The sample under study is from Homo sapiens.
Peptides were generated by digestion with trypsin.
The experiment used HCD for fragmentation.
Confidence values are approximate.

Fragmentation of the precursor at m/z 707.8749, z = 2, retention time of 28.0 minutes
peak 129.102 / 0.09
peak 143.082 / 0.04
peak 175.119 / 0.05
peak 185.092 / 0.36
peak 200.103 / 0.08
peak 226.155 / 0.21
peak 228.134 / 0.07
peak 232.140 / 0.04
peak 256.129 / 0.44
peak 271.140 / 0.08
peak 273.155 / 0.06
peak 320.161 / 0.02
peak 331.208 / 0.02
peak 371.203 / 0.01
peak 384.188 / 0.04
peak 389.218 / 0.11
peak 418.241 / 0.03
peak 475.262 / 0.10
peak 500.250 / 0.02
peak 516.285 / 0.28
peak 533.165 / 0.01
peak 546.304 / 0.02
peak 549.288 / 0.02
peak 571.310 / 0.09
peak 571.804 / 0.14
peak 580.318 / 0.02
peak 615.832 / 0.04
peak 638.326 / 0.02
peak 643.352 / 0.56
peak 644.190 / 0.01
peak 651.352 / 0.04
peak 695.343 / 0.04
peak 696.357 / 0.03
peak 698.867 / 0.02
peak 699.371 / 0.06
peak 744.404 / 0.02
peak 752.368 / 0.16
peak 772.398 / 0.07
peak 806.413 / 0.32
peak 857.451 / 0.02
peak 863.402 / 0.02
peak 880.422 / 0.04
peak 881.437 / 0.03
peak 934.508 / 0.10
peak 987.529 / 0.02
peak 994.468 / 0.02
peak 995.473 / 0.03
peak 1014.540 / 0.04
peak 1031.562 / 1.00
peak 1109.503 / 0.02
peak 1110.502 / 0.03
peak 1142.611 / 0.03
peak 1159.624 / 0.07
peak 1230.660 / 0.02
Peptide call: [Acetyl]-AAAQPKYPAGATAR
How sure: high
Mods: acetylation on the N-terminus
Mass error: -0.9 ppm
Cleavages seen: 11 of 13
Source protein: P2X purinoceptor 2 (P2RX2, Q9UBL9)
Protein's organism: Homo sapiens
Precursor neutral mass: 1413.735 Da
Order not fixed by the main ion series: A11-A13
Peak assignments:
mz,ion
143.08,internal AA
175.12,y1+
185.09,b2+
200.10,internal AQ
226.16,internal PK
228.13,a3+
256.13,b3+
271.14,internal AAQ
384.19,b4+
389.22,internal PKY
418.24,y4+
475.26,y5+
516.29,y10++
546.30,y6+
571.31,y11-H2O++
571.80,y11-NH3++
580.32,y11++
615.83,y12++
643.35,y7+
651.35,y13++
698.87,precursor-H2O++
744.40,a7+
772.40,b7+
806.41,y8+
934.51,y9+
1014.54,y10-NH3+
1031.56,y10+
1159.62,y11+
1230.66,y12+